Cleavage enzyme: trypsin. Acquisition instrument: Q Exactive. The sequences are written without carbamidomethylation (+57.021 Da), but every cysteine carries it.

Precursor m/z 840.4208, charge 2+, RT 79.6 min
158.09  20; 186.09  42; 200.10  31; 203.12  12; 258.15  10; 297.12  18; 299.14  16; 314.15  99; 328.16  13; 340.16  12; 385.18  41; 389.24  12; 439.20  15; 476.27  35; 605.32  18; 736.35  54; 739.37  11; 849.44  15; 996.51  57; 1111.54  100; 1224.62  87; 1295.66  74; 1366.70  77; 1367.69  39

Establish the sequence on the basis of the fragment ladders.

From precursor m/z 840.4208 and charge 2+, the neutral mass comes to 1678.827 Da.

y-ion ladder, read starting at the C-terminus, from H2O plus a proton (19.018):
y 389.24: +370.22 = a gap, left open
y 476.27: +87.03 = S
y 605.32: +129.05 = E
y 736.35: +131.03 = M
y 849.44: +113.09 = L/I
y 996.51: +147.07 = F
y 1111.54: +115.03 = D
y 1224.62: +113.08 = L/I
y 1295.66: +71.04 = A
y 1366.70: +71.04 = A
From the final y ion to the whole peptide (MH+): 313.13 = a gap, left open

b series from the N-terminal end, starting value H+ (1.007):
b2 186.09: +185.08 = a gap (could be A + N, or G + Q, in either order)
b3 314.15: +128.06 = Q
b4 385.18: +71.03 = A

Reading, N- to C-terminus: [185.08 Da]QAALDFLMES[370.22 Da] (unresolved stretches are given as masses). Any L could be I.

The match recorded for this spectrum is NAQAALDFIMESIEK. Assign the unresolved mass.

The gap of 185.08 is NA, calculated 185.080.
The gap of 370.22 is IEK, calculated 370.222.
Peptide mass: 1678.824 Da (calculated).

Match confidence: very high
Peaks accounted for: a2 (158.09), b2 (186.09), internal AQ (200.10), y2-H2O (258.15), b3-NH3 (297.12), b3 (314.15), b4 (385.18), y3 (389.24), b5-NH3 (439.20), y4 (476.27), y5 (605.32), y6 (736.35), y13-NH3 2+ (739.37), y7 (849.44), y8 (996.51), y9 (1111.54), y10 (1224.62), y11 (1295.66), y12 (1366.70)